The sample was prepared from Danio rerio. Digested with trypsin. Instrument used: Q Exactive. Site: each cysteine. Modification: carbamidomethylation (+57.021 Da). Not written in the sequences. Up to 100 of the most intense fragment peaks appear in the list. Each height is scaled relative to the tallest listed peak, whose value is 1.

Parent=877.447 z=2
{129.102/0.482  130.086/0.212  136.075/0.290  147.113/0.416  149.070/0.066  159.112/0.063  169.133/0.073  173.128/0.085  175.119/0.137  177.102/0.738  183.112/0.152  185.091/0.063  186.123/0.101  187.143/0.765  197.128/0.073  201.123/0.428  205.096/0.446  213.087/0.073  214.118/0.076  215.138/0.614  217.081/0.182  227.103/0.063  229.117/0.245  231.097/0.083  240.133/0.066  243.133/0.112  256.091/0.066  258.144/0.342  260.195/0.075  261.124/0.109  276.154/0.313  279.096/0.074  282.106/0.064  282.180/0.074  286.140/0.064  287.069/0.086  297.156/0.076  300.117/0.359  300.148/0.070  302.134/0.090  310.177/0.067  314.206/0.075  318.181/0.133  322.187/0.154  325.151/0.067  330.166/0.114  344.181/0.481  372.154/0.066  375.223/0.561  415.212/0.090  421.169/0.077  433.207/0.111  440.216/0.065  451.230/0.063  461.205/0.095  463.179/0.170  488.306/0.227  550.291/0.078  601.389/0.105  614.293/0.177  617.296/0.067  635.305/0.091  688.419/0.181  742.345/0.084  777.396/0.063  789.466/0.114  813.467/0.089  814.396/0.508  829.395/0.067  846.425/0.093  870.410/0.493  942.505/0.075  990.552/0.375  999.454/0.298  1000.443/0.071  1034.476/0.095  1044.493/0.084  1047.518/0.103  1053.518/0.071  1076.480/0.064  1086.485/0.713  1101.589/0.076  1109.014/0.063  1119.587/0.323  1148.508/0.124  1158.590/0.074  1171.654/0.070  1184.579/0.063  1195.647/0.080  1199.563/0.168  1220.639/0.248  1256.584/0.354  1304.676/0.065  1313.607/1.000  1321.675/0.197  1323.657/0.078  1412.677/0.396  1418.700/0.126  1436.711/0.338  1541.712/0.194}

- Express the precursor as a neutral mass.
  1752.879 Da, i.e. (m/z − 1.00728) × 2.

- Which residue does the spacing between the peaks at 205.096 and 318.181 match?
  The residue matching the gap of 113.085 is leucine or isoleucine (L/I), residue mass 113.084.

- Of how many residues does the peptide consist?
  16 residues.

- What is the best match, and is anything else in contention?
  GFIDTTENSTSLIVEK
Certainty: 99%
Other possibilities: n/a

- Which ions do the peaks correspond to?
  129.102 = y1-18 | 130.086 = y1-17 | 147.113 = y1 | 177.102 = a2 | 205.096 = b2 | 258.144 = y2-18 | 276.154 = y2 | 314.206 = int. SLI | 318.181 = b3 | 330.166 = int. IDT | 375.223 = y3 | 433.207 = b4 | 488.306 = y4 | 601.389 = y5 | 617.296 = b6-18 | 635.305 = b6 | 688.419 = y6 | 789.466 = y7 | 990.552 = y9 | 1101.589 = y10-18 | 1119.587 = y10 | 1220.639 = y11 | 1321.675 = y12 | 1418.700 = y13-18 | 1436.711 = y13
Apparently also in the isolation window: TLEVGGLSEGAQYEFR, 2+, precursor 878.43. Ions: 175.119 = y1 | 215.138 = b2 | 322.187 = y2 | 344.181 = b3 | 451.230 = y3 | 614.293 = y4 | 742.345 = y5 | 870.410 = y7 | 999.454 = y8 | 1086.485 = y9 | 1199.563 = y10 | 1256.584 = y11 | 1313.607 = y12 | 1412.677 = y13 | 1541.712 = y14